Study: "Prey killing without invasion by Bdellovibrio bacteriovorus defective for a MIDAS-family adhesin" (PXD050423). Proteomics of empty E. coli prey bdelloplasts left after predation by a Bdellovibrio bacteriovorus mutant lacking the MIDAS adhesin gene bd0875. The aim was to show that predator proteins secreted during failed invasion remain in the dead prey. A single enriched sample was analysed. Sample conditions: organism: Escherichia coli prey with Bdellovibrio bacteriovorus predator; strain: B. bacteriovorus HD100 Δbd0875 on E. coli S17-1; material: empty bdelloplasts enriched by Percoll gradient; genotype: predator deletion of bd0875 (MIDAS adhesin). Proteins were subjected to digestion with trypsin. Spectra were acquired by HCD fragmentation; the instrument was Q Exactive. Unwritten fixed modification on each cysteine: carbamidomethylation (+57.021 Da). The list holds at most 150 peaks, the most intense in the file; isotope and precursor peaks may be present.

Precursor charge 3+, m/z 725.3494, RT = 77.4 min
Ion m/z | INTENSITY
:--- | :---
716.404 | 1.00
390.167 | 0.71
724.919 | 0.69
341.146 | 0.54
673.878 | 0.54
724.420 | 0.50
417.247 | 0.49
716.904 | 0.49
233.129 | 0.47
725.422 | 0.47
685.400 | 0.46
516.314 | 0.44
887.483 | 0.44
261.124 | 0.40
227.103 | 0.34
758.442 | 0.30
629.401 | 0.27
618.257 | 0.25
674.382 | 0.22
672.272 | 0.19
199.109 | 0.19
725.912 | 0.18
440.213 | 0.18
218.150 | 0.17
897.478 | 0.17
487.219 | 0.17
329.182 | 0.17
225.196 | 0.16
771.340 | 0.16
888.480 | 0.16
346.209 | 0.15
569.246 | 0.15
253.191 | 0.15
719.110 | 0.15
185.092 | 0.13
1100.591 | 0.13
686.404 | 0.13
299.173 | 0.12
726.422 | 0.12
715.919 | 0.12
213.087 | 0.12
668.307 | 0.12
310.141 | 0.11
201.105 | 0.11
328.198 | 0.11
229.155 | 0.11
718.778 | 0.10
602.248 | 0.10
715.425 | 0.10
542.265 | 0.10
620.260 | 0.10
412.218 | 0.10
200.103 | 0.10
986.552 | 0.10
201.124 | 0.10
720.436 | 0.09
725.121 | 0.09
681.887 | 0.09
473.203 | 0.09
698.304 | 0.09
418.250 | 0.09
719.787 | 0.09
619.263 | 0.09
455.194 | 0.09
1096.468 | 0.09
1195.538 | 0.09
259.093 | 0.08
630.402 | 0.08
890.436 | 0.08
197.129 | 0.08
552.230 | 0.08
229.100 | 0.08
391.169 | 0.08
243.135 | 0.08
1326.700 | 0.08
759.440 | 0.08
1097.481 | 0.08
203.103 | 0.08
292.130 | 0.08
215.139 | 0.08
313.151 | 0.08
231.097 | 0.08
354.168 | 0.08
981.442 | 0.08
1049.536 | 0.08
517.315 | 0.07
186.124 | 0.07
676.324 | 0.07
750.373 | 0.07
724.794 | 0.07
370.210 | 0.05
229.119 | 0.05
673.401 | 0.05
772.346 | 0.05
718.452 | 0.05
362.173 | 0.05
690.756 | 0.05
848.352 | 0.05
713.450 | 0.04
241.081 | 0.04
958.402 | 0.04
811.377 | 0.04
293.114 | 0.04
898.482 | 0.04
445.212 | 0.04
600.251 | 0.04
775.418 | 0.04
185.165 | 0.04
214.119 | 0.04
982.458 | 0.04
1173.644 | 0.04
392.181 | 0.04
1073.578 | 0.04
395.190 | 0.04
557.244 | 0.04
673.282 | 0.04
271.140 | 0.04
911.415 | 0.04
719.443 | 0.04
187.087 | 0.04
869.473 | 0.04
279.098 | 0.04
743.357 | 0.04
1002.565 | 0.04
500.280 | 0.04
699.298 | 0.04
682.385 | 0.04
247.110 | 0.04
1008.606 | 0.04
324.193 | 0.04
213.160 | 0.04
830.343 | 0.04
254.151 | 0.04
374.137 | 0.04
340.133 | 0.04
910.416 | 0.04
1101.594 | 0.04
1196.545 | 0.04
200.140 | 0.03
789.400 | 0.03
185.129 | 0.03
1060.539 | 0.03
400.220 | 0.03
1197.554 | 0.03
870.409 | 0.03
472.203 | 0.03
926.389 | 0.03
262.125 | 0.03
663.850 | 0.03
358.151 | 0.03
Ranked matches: {"ETPYEPMPENVEEIVAQAK": 0.99}
Precursor mass error: +0.7 ppm
Share of listed intensity explained: 37%
Bond coverage: 12 of 18
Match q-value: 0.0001
Observed mass: 2173.026 Da
Residues whose order the peaks leave open: E1-T2, P3-E5, P6-M7, P8-E9, A18-K19
Peak assignments:
200.140  y2-H2O
201.124  y2-NH3
203.103  a2
213.087  b2-H2O
218.150  y2
231.097  b2
271.140  int. AQA
299.173  int. VAQ
310.141  b3-H2O
328.198  y3-H2O
329.182  y3-NH3
341.146  int. PEN
346.209  y3
362.173  int. TPY
370.210  int. VAQA
390.167  int. PYE
391.169  int. PYE 13C
400.220  y4-NH3
417.247  y4
418.250  y4 13C
440.213  int. PENV
455.194  int. EPMP
472.203  int. ENVE
473.203  b4-H2O
487.219  int. PYEP
516.314  y5
517.315  y5 13C
602.248  b5-H2O
618.257  int. PYEPM
619.263  int. PYEPM 13C
620.260  b5
629.401  y6
630.402  y6 13C
663.850  y12 2+
668.307  int. PMPENV
698.304  int. PENVEE
699.298  b6-H2O
758.442  y7
759.440  y7 13C
830.343  b7-H2O
848.352  b7
869.473  y8-H2O
887.483  y8
888.480  y8 13C
986.552  y9
1100.591  y10
1101.594  y10 13C
1326.700  y12